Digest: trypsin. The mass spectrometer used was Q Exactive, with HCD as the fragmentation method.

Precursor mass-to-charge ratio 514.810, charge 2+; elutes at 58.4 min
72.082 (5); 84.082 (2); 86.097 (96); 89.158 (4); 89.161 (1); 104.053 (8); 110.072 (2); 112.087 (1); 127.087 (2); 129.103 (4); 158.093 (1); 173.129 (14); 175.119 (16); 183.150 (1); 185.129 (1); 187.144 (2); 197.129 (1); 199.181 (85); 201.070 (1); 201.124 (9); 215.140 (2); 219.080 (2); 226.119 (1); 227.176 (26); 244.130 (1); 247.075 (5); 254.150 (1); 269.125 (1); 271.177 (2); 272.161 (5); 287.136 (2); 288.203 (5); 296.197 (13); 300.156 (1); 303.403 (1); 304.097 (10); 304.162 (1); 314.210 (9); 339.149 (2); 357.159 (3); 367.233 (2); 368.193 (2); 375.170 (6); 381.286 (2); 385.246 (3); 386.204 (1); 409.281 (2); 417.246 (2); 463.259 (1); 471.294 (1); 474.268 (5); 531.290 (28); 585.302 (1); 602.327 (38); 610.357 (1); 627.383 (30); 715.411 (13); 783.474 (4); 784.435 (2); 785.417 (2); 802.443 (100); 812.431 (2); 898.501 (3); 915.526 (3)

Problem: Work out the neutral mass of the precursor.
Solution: 1027.605 Da, calculated as (m/z − 1.00728) × 2.

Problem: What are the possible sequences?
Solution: LISLAGGIER, probability 99%

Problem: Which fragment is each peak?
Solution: 86.097 -> L/I immonium; 112.087 -> R-NH3 immonium; 158.093 -> y1-NH3; 173.129 -> internal IS-CO; 175.119 -> y1; 185.129 -> internal LA; 199.181 -> a2; 201.124 -> internal IS; 227.176 -> b2; 254.150 -> internal SLA-H2O; 272.161 -> internal SLA; 287.136 -> y2-NH3; 296.197 -> b3-H2O; 300.156 -> internal GIE; 304.162 -> y2; 314.210 -> b3; 385.246 -> internal ISLA; 409.281 -> b4-H2O; 417.246 -> y3; 474.268 -> y4; 531.290 -> y5; 585.302 -> y6-NH3; 602.327 -> y6; 715.411 -> y7; 784.435 -> y8-H2O; 785.417 -> y8-NH3; 802.443 -> y8; 898.501 -> y9-NH3; 915.526 -> y9